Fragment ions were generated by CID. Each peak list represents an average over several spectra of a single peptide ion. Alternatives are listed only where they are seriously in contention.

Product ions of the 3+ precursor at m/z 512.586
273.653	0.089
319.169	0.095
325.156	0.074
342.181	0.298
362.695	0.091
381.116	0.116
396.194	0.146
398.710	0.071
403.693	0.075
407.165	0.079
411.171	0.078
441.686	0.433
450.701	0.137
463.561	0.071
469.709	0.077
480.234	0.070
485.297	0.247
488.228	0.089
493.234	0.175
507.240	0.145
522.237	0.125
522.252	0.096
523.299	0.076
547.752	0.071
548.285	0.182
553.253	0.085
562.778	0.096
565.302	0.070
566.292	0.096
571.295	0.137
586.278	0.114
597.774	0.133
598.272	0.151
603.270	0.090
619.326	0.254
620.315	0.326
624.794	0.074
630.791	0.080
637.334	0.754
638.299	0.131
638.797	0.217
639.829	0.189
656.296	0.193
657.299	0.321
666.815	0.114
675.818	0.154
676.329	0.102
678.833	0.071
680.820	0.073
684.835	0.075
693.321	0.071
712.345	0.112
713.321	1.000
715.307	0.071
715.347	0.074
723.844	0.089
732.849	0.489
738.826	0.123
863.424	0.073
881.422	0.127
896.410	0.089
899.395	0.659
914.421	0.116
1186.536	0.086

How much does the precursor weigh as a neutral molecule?
Taking the proton mass 1.00728 off the m/z and then multiplying by 3 gives 1534.736 Da.

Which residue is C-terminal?
Lysine, symbol K.

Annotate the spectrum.
493.234 [y4], 656.296 [y5 +Y], 713.321 [y6 +G], 899.395 [y7 +W], 597.774 [y10^2 +PPT], 675.818 [y11^2 +R], 732.849 [y12^2 +N], 342.181 [b3 +ANR], 637.334 [b6 +PPT], 319.169 [b6^2], 522.252 [b9^2 +WGY], 638.299 [y5-H2O], 441.686 [y7-NH3^2], 666.815 [y11-H2O^2], 723.844 [y12-H2O^2], 325.156 [b3-NH3], 619.326 [b6-H2O], 620.315 [b6-NH3], 403.693 [b7-NH3^2], 863.424 [b8-NH3], 381.116 [internal-GYC(+57.02)], 407.165 [internal-WGY], 598.272 [y10^2 13C], 676.329 [y11^2 13C]

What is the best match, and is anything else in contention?
1. ANRPPTWGYC(+57.02)VSK	99%

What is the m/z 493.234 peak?
m/z 493.234 = y4; the last 4 residues (CVSK), charge 1+.